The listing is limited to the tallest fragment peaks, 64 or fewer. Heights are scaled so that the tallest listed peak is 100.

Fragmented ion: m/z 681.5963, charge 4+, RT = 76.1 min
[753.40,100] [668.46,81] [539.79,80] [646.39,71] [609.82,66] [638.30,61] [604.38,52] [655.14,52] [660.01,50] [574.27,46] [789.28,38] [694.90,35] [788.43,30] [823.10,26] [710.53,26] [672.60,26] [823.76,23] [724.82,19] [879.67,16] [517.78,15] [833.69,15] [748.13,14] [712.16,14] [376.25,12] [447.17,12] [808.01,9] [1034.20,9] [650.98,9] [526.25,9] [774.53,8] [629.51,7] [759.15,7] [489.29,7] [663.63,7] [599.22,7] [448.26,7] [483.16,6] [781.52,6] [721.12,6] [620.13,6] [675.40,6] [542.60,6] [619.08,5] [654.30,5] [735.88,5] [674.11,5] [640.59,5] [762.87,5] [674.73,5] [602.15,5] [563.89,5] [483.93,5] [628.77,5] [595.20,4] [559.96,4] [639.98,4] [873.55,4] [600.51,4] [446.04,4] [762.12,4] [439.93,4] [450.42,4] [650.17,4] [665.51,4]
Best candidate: [TMT6plex]-QLQC[Carbamidomethyl]C[Carbamidomethyl]DLAGLQEPGEQPGHK[TMT6plex]
Certainty: 99%
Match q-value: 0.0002; Protein's organism: Mus musculus; Order not shown by the fragments: Q1-D6, P13-H19
Matched peaks:
[753.40,100][y_12++] [668.46,81][y_10++] [539.79,80][y_8++] [646.39,71][unassigned] [609.82,66][unassigned] [638.30,61][unassigned] [604.38,52][y_9++] [655.14,52][unassigned] [660.01,50][unassigned] [574.27,46][unassigned] [789.28,38][y_13++] [694.90,35][b_10++] [788.43,30][unassigned] [823.10,26][unassigned] [710.53,26][unassigned] [672.60,26][unassigned] [823.76,23][b_12++] [724.82,19][y_11++] [879.67,16][unassigned] [517.78,15][b_6++] [833.69,15][unassigned] [748.13,14][unassigned] [712.16,14][unassigned] [376.25,12][y_1] [447.17,12][unassigned] [808.01,9][unassigned] [1034.20,9][unassigned] [650.98,9][unassigned] [526.25,9][unassigned] [774.53,8][unassigned] [629.51,7][unassigned] [759.15,7][unassigned] [489.29,7][unassigned] [663.63,7][unassigned] [599.22,7][unassigned] [448.26,7][unassigned] [483.16,6][unassigned] [781.52,6][unassigned] [721.12,6][unassigned] [620.13,6][unassigned] [675.40,6][unassigned] [542.60,6][unassigned] [619.08,5][unassigned] [654.30,5][unassigned] [735.88,5][unassigned] [674.11,5][unassigned] [640.59,5][unassigned] [762.87,5][unassigned] [674.73,5][unassigned] [602.15,5][unassigned] [563.89,5][unassigned] [483.93,5][unassigned] [628.77,5][unassigned] [595.20,4][unassigned] [559.96,4][unassigned] [639.98,4][unassigned] [873.55,4][unassigned] [600.51,4][unassigned] [446.04,4][unassigned] [762.12,4][unassigned] [439.93,4][unassigned] [450.42,4][unassigned] [650.17,4][unassigned] [665.51,4][unassigned]

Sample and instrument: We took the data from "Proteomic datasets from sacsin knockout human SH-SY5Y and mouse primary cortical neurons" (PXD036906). Sample: Mus musculus. Digestion of the proteins employed trypsin. Ions fragmented via CID. Fragment masses are of low resolution, good to about 0.5 m/z.